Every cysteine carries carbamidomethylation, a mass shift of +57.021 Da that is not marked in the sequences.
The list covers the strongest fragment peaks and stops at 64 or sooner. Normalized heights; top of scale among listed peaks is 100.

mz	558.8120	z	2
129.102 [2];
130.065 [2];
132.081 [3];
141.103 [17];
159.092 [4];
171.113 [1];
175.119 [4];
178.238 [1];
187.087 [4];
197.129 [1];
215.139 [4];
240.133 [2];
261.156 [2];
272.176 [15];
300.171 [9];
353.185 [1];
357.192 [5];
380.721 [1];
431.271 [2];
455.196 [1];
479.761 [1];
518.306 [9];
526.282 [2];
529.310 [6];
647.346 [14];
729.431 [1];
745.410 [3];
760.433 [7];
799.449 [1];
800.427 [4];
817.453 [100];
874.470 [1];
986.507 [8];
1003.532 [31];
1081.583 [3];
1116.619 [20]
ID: LWGLESQKR
Chance of being right: 99%
Modified residues: none
Elemental formula: C50H81N15O14
Backbone bonds with an ion: 7 of 8
Identified fragments:
159.092  Imm-W
171.113  internal GL
175.119  y1
272.176  a2
300.171  b2
357.192  b3
380.721  y6++
431.271  y3
518.306  y4
647.346  y5
760.433  y6
799.449  y7-H2O
800.427  y7-NH3
817.453  y7
986.507  y8-NH3
1003.532  y8
1116.619  precursor

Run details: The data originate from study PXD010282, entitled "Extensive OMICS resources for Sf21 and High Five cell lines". The study's record names Spodoptera frugiperda and Trichoplusia ni. Sample details: strain: High Five; material: cells; extract: tryptic peptides, high pH reversed-phase prefractionated; method: MaxQuant Andromeda peak list, HCD FTMS. The peptides result from digestion with trypsin. The peak lists were processed by MaxQuant, which moves fragments of known charge to their 1+ m/z.